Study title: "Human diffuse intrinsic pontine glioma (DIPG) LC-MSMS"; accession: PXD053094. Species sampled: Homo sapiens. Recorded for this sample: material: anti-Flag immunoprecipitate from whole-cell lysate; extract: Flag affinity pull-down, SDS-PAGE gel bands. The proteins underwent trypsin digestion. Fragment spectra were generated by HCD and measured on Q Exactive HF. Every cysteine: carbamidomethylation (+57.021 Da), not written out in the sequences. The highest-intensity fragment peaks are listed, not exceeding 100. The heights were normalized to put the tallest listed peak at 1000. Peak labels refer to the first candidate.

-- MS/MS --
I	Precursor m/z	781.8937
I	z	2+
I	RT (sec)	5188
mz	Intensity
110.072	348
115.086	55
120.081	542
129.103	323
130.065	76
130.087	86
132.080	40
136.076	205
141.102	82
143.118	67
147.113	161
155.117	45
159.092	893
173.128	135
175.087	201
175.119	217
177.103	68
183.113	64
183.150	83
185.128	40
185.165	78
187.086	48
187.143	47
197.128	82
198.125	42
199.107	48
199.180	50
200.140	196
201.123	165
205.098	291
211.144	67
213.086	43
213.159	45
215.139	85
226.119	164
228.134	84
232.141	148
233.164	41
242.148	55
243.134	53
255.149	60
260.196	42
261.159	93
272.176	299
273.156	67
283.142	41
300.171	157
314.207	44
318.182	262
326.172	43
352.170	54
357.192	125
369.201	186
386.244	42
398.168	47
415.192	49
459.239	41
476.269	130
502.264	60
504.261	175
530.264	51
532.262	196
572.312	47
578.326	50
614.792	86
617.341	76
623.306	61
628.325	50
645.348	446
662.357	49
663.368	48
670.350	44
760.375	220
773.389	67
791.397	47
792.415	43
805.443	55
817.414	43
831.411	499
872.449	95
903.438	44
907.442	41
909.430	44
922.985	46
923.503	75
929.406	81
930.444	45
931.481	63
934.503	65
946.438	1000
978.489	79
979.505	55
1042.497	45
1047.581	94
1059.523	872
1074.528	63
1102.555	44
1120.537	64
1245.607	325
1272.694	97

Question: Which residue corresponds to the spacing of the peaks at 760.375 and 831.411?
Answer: Here the gap is 71.036, a match for alanine (A) with its residue mass of 71.037.

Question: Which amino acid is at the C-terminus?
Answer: Arginine, R.

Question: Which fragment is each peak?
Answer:
m/z 110.072: H immonium
m/z 120.081: F immonium
m/z 136.076: Y immonium
m/z 159.092: W immonium
m/z 175.119: y1
m/z 177.103: a2
m/z 187.086: b2-H2O
m/z 205.098: b2
m/z 232.141: y2
m/z 300.171: b3-H2O
m/z 318.182: b3
m/z 352.170: y3-NH3
m/z 357.192: internal-GLW
m/z 369.201: y3
m/z 476.269: a4
m/z 504.261: b4
m/z 530.264: y9++
m/z 532.262: y4
m/z 614.792: y10-NH3++
m/z 617.341: b5
m/z 623.306: y10++
m/z 628.325: y5-NH3
m/z 645.348: y5
m/z 760.375: y6
m/z 831.411: y7
m/z 929.406: y8-NH3
m/z 946.438: y8
m/z 1042.497: y9-NH3
m/z 1059.523: y9
m/z 1245.607: y10

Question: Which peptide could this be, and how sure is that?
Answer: {"FGLWLDADLYHGR": "99%"}